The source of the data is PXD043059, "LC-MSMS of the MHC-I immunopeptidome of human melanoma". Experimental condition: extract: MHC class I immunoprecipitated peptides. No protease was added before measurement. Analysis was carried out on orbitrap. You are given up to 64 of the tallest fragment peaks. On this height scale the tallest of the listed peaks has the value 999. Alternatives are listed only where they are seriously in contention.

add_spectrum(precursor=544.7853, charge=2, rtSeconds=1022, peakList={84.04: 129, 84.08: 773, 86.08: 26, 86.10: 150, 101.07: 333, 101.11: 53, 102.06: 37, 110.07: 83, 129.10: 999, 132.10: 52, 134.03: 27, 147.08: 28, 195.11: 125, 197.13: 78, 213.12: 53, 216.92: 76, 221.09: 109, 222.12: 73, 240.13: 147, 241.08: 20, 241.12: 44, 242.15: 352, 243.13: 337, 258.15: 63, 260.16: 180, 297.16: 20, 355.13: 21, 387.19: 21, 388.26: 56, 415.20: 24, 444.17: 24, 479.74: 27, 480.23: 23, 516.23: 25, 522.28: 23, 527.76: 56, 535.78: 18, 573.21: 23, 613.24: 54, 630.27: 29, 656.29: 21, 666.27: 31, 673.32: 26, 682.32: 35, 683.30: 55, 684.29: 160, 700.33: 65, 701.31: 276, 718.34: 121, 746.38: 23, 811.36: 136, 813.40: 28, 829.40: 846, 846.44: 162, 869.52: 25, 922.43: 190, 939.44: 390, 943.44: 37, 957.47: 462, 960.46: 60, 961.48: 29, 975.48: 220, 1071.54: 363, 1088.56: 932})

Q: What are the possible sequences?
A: KEEENAKQI - almost certain

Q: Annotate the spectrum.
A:
84.04	E-H2O immonium
84.08	K-NH3 immonium
86.10	L/I immonium
101.07	Q immonium
101.11	a1
102.06	E immonium
132.10	y1
240.13	b2-H2O
241.12	b2-NH3
242.15	y2-H2O
243.13	y2-NH3
258.15	b2
260.16	y2
387.19	b3
388.26	y3
415.20	b7(2+)
444.17	int(EENA)
516.23	b4
535.78	prec-H2O(2+)
613.24	b5-NH3
630.27	b5
673.32	a6
683.30	b6-H2O
684.29	b6-NH3
701.31	b6
829.40	b7
939.44	b8-H2O
943.44	y8-NH3
957.47	b8
960.46	y8
1088.56	prec

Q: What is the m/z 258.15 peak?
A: The peak at m/z 258.15 comes from b2, that is, the first 2 residues (KE), charge 1+.